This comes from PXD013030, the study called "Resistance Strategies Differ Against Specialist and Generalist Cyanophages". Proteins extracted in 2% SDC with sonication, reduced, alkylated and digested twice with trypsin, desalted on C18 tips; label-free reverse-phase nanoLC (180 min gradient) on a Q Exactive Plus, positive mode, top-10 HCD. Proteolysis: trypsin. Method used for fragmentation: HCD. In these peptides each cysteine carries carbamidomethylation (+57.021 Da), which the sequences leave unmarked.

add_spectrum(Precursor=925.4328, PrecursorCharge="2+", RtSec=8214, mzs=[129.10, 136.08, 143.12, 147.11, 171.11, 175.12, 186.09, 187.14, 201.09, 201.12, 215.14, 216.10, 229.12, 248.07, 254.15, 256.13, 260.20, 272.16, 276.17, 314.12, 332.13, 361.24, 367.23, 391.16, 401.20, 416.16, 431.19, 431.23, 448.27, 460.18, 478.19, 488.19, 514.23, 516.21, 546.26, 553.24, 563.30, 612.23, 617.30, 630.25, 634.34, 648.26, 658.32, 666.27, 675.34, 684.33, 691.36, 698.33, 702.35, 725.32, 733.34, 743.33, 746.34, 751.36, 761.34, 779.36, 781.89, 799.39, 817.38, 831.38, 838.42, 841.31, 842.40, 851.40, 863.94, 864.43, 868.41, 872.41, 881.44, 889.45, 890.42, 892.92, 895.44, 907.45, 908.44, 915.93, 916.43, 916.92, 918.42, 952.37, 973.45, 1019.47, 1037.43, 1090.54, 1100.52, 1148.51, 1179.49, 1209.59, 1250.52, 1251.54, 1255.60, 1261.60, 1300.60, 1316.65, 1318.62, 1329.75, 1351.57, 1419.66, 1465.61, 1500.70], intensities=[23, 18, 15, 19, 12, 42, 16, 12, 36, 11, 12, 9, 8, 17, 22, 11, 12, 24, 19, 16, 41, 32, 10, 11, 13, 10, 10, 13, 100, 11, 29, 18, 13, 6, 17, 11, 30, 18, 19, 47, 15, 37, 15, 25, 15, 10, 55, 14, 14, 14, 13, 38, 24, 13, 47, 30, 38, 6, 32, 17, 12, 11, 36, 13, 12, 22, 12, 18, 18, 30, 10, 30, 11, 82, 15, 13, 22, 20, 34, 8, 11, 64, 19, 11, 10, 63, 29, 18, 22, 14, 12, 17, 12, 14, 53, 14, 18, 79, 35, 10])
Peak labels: 175.12: y1 +R, 431.23: y3 +QQ, 546.26: y4 +D, 617.30: y5 +A, 746.34: y6 +E, 817.38: y7 +A, 918.42: y8 +T, 1019.47: y9 +T, 1148.51: y10 +E, 1261.60: y11 +L, 1318.62: y12 +G, 1419.66: y13 +T, 201.09: b2 +EA, 332.13: b3 +M, 702.35: b7, 831.38: b8 +E, 1300.60: y12-H2O, 751.36: y14-NH3^2+, 314.12: b3-H2O, 514.23: b5-H2O, 916.43: precursor-H2O^2+, 916.92: precursor-NH3^2+, 254.15: int. TGL-H2O, 272.16: int. TGL, 401.20: int. TGLE
Top hit: EAMVTGLETTAEADQQR
Chance of being right: 0.99
Modifications: none
Elemental formula: C74H124N22O31S
Error: -0.7 ppm
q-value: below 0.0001
Observed mass: 1848.851 Da